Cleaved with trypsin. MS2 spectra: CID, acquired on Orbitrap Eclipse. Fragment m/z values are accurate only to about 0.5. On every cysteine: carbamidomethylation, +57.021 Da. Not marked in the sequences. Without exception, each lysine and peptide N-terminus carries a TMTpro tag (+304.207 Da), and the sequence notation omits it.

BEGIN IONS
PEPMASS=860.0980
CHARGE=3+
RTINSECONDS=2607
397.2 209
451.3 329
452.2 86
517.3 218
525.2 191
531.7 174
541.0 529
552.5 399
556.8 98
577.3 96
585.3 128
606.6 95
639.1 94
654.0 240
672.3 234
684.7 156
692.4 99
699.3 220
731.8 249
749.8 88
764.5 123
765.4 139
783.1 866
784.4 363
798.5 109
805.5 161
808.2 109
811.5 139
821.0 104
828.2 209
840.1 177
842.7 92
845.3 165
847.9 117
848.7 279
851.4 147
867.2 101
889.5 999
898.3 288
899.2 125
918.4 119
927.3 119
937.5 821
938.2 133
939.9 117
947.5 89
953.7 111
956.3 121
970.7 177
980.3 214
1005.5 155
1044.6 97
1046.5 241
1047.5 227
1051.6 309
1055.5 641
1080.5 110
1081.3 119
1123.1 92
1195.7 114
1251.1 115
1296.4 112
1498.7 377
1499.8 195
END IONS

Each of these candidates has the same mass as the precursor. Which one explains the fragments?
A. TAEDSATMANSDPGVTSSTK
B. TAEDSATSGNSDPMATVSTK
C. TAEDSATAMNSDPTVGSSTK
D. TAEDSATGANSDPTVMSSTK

TAEDSATAMNSDPTVGSSTK, listed as C. Matched b and y ions by option: 13 for A, 7 for B, 15 for C and 8 for D.

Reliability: 99%
Ions assigned:
* 451.3 = y1
* 452.2 = y1 M+1
* 541.0 = y8 2+
* 552.5 = y2
* 692.4 = b11 2+
* 699.3 = y11 2+
* 749.8 = b12 2+
* 764.5 = y12 2+
* 765.4 = y5-H2O
* 783.1 = y5
* 798.5 = b13 2+
* 840.1 = b14-H2O 2+
* 851.4 = a6
* 889.5 = b15-H2O 2+
* 898.3 = b15 2+
* 927.3 = b16 2+
* 970.7 = b17 2+
* 980.3 = b7
* 1051.6 = b8 or y18 2+
* 1055.5 = b19-H2O 2+
* 1080.5 = y8
* 1195.7 = y9
* 1296.4 = b10
* 1498.7 = b12
* 1499.8 = b12 M+1